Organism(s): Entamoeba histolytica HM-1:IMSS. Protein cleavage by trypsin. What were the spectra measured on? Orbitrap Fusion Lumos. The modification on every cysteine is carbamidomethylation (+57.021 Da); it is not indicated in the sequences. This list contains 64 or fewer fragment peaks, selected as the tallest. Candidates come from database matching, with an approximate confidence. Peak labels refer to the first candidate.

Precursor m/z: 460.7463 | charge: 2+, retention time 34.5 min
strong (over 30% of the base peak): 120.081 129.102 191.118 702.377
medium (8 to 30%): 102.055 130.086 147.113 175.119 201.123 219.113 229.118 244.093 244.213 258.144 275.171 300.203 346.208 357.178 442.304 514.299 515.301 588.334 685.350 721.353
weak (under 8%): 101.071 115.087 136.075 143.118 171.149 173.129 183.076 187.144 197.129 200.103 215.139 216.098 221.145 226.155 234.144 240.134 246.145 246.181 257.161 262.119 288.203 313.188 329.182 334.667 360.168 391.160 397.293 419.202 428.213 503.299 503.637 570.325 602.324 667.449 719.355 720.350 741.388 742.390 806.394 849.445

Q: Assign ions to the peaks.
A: immonium F at 120.081, a2 at 191.118, y6 at 702.377, y1-H2O at 129.102, y1 at 147.113, y3 at 346.208, int. NE at 244.093, b2 at 219.113, y1-NH3 at 130.086, y6-NH3 at 685.350, y2 at 275.171, y2-NH3 at 258.144, int. NEI at 357.178, y5 at 588.334, immonium E at 102.055, int. AQ at 200.103, y2-H2O at 257.161, int. NEIA at 428.213, y7 at 849.445, immonium Q at 101.071, int. NE-CO at 216.098, int. FN at 262.119, y3-NH3 at 329.182, int. IAQ at 313.188, y5-H2O at 570.325, int. FNE at 391.160

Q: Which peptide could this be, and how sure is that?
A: {"AFNEIAQK": "99%"}

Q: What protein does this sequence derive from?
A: transketolase (EHI_177870, B1N3S8), residues 357 to 364 (other genes whose proteins hold it: 3).

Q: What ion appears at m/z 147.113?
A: The ion y1 accounts for m/z 147.113: the last residue (K), charge 1+.

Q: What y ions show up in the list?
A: y1, y2, y3, y5, y6 and y7.